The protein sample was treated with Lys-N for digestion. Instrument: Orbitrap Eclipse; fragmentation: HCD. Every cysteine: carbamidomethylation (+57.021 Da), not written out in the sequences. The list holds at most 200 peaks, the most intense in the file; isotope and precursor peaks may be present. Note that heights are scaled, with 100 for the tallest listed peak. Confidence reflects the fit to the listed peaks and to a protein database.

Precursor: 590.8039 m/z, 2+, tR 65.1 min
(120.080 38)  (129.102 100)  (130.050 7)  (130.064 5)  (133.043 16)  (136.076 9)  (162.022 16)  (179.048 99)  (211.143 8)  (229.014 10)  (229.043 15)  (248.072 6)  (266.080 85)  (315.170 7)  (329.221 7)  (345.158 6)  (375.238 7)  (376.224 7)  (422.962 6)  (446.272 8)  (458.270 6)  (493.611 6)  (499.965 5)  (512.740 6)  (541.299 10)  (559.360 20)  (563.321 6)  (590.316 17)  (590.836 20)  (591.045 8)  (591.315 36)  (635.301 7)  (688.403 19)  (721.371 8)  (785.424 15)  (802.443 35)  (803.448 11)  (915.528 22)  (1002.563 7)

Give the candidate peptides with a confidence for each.
KFVALENISC
Conf.: near certain, 99%
Other candidates: -

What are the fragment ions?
{"120.080": "imm F", "133.043": "imm C(cam)", "179.048": "y1", "248.072": "y2-H2O", "266.080": "y2", "375.238": "b3", "446.272": "b4", "458.270": "b8^2", "559.360": "b5", "688.403": "b6", "785.424": "b7-NH3", "802.443": "b7", "803.448": "b7 iso1", "915.528": "b8", "1002.563": "b9"}

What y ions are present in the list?
y1 and y2.